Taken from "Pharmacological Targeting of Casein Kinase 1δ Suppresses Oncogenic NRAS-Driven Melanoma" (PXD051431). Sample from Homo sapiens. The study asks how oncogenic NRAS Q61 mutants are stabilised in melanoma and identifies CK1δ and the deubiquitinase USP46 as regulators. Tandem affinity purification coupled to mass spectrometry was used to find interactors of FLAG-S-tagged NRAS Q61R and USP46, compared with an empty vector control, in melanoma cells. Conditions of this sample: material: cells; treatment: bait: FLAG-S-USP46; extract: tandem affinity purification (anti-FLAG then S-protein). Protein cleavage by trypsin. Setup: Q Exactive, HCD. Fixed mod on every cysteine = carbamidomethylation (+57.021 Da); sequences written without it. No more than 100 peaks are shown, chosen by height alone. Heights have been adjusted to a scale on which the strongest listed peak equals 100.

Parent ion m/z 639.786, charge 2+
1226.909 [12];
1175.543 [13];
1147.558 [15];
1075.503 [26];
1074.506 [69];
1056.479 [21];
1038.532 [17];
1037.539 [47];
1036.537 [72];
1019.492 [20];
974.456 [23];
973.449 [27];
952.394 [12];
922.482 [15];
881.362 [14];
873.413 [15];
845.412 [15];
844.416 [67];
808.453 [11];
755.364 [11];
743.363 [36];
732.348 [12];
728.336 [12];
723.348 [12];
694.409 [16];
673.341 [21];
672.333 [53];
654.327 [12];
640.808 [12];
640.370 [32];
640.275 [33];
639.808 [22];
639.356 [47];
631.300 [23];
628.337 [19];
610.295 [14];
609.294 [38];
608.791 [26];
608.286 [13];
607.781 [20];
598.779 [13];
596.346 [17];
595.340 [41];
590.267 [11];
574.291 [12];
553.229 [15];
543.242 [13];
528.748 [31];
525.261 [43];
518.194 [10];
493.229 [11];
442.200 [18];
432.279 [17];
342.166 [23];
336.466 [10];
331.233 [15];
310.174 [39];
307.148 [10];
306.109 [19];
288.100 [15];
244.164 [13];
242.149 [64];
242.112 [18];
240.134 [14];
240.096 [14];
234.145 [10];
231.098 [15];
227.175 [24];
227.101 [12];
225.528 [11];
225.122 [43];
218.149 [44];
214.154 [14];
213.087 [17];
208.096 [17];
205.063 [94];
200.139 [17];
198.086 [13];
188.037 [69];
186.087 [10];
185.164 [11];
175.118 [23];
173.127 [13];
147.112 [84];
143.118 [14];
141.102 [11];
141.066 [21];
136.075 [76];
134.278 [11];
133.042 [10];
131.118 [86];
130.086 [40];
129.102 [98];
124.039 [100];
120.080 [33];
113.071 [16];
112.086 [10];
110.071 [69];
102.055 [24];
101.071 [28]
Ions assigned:
- y1, 147.112
- y2, 310.174
- y5, 525.261
- y6, 672.333
- y7, 743.363
- y8, 844.416
- y9, 973.449
- y10, 1074.506
- b2, 205.063
- b3, 306.109
- y1-H2O, 129.102
- y1-NH3, 130.086
- y6-H2O, 654.327
- y10-H2O++, 528.748
- b2-CH4SO, 141.066
- b3-CH4SO, 242.112
- b3-H2O, 288.100
- b5-H2O, 518.194
- b6-CH4SO, 543.242
- parent-CH4SO++, 607.781
- imm. E, 102.055
- imm. F, 120.080
- imm. Y, 136.075
- parent-CH4SO++ isotope, 608.286
- y6 isotope, 673.341
- y8 isotope, 845.412
- y9 isotope, 974.456
- y10 isotope, 1075.503
Potential peptides:
  GM(ox)TETAFGSAYK (99%)
PTMs: oxidation on M2; Molecular formula: C55H83N13O20S; Share of listed intensity explained: 39%; Bonds covered: 8 of 11; Species: Homo sapiens; Cleavage: one end was not made by the enzyme; Order taken from the database: G1-M2, G8-A10